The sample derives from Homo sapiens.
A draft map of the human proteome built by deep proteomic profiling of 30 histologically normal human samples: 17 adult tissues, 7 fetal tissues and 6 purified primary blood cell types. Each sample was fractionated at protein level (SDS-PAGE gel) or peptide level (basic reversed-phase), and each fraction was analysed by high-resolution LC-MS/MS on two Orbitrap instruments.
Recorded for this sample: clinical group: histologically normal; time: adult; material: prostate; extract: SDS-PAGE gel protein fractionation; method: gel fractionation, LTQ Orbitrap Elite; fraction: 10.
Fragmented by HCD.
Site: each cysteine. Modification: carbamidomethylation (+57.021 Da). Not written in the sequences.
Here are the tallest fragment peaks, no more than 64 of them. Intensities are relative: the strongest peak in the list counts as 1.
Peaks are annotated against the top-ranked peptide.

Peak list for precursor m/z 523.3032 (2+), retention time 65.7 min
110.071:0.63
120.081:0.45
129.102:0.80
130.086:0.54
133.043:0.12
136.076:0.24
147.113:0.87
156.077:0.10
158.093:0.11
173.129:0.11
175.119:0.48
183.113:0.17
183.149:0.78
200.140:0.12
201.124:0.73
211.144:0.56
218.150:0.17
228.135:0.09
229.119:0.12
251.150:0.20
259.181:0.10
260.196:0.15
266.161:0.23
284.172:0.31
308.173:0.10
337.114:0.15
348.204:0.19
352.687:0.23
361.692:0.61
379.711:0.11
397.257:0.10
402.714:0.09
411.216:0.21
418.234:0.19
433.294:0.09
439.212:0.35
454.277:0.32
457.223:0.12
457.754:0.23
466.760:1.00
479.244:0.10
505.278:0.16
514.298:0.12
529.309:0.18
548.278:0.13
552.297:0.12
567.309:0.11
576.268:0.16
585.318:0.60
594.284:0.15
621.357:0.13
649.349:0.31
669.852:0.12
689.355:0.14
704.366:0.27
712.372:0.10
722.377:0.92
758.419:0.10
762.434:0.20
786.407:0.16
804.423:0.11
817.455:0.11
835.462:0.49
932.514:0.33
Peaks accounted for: imm(H) (110.07), y1-H2O+ (129.10), y1-NH3+ (130.09), y1+ (147.11), a2+ (183.15), b2+ (211.14), internal LH (251.15), y2-H2O+ (266.16), y2+ (284.17), internal GLH (308.17), internal PLH (348.20), y6++ (361.69), y3+ (397.26), y7++ (418.23), internal LHMG (439.21), y4+ (454.28), y8++ (466.76), internal PLHM (479.24), p-H2O++ (514.30), y5+ (585.32), a6+ (621.36), b6+ (649.35), y6+ (722.38), b7+ (762.43), y7+ (835.46), y8+ (932.51)
Assignment: LPLHMGLHK, near certain, 99%
Modified residues: none
Formula: C48H80N14O10S
Monoisotopic mass: 1044.5903 Da
Error: +1.5 ppm
Residues the ladder does not order: none